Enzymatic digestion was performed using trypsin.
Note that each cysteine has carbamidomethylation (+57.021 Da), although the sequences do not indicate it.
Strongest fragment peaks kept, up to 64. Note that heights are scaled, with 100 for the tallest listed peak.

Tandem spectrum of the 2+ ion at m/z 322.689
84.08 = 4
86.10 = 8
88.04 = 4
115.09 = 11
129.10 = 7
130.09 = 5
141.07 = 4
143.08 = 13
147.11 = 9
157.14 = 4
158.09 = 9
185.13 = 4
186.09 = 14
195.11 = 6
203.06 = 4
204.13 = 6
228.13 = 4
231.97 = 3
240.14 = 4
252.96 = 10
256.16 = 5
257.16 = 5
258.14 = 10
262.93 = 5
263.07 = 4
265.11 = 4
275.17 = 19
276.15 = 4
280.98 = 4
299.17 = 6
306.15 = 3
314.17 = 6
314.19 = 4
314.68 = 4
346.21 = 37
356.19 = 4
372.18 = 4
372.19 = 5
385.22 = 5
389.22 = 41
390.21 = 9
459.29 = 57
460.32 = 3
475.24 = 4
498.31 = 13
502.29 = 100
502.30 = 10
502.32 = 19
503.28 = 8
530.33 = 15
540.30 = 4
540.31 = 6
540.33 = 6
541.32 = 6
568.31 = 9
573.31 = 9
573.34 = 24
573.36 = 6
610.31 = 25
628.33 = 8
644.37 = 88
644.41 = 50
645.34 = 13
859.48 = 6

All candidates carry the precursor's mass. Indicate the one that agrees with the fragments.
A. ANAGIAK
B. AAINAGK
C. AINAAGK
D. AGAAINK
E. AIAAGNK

AAINAGK (B). Looking at matched b and y ions, we get 4 for A, 9 for B, 7 for C, 2 for D and 6 for E.

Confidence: 0.99
Marked peaks:
* 86.10 = L/I immonium
* 115.09 = a2
* 129.10 = y1-H2O
* 130.09 = y1-NH3
* 143.08 = b2
* 147.11 = y1
* 195.11 = y4^2
* 204.13 = y2
* 256.16 = b3
* 258.14 = y3-NH3
* 275.17 = y3
* 299.17 = int(AIN)
* 314.17 = parent-NH3^2
* 356.19 = int(INAG)
* 372.19 = y4-NH3
* 389.22 = y4
* 502.30 = y5
* 573.34 = y6
* 644.37 = parent